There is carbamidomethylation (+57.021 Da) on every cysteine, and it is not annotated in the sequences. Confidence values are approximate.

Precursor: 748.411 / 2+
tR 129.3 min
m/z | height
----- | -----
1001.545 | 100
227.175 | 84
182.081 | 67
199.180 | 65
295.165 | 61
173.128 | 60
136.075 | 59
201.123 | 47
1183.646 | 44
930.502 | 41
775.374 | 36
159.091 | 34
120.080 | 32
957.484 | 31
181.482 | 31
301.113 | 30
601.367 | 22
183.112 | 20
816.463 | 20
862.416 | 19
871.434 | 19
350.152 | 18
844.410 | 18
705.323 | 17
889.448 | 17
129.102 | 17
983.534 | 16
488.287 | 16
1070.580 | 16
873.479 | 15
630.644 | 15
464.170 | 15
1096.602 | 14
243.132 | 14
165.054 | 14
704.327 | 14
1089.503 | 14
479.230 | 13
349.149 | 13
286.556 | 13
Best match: IILGGFSQGGALSLY
Confidence: very high
Mods: none | Formula: C70H110N16O20 | Calculated mass: 1494.8082 Da | Bond coverage: 8 of 14 | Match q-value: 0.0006 | Source protein: Acyl-protein thioesterase 1 (LYPLA1, O75608) | Protein positions: 113-127 | Protein's organism: Homo sapiens | Neutral mass: 1494.807 Da
What each peak is:
120.080  immonium F
136.075  immonium Y
173.128  LS-CO internal
182.081  y1+
183.112  LS-H2O internal
199.180  a2+
201.123  LS internal
227.175  b2+
295.165  y2+
349.149  GGFS internal
601.367  b6+
816.463  b8+
873.479  b9+
930.502  b10+
983.534  b11-H2O+
1001.545  b11+
1096.602  b12-H2O+
1183.646  b13-H2O+

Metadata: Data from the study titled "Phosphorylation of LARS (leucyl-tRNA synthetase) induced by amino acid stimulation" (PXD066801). Sampled organism(s): Homo sapiens. Recorded for this sample: strain: HEK293T; material: cells; genotype: overexpression of FLAG-tagged LARS; extract: anti-FLAG affinity purification, in-gel digest of LARS band. For digestion, trypsin was used. The mass spectrometer was Orbitrap Eclipse.